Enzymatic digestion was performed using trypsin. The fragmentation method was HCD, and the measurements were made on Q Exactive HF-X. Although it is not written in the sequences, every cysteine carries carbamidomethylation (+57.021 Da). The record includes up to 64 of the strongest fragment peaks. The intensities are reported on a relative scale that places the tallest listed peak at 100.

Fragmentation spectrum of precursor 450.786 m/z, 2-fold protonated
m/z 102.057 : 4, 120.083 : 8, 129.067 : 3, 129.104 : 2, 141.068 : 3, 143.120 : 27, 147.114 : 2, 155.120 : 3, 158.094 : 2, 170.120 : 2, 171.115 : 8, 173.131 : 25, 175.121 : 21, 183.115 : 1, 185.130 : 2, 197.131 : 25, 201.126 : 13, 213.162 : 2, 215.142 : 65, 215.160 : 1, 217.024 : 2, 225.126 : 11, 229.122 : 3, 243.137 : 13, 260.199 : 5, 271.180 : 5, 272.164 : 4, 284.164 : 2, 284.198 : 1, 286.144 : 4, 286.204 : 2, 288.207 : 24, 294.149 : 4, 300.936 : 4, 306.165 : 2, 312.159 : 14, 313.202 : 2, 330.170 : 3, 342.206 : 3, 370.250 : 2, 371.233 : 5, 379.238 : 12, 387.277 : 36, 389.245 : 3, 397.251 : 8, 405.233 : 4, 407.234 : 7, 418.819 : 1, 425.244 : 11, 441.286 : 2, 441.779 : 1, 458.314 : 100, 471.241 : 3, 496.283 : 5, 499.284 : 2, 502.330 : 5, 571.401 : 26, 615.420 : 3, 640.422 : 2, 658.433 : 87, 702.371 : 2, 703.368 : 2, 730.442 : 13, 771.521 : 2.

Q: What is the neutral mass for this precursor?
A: Neutral mass = 2 × (m/z − 1.00728) = 899.557 Da.

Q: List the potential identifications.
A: ELSLAVLR
Probability correct: 99%
Also possible: -

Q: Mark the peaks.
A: y1 at 175.121; y2 at 288.207; y3 at 387.277; y4 at 458.314; y5 at 571.401; y5++ at 286.204; y6 at 658.433; y7 at 771.521; b2 at 243.137; b3 at 330.170; y1-NH3 at 158.094; y2-NH3 at 271.180; y3-NH3 at 370.250; y4-NH3 at 441.286; y6-H2O at 640.422; b2-H2O at 225.126; b3-H2O at 312.159; b4-H2O at 425.244; b5-H2O at 496.283; a1 at 102.057; a2 at 215.142; prec-H2O++ at 441.779; int AV-CO at 143.120; int AV at 171.115; int LS-CO at 173.131; int LS-H2O at 183.115; int LA at 185.130; int LS at 201.126; int VL at 213.162; int SLA at 272.164; int LAV at 284.198; int SLAV at 371.233

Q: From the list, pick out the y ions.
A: y1, y2, y3, y4, y5, y6 and y7.

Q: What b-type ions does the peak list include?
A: b2 and b3.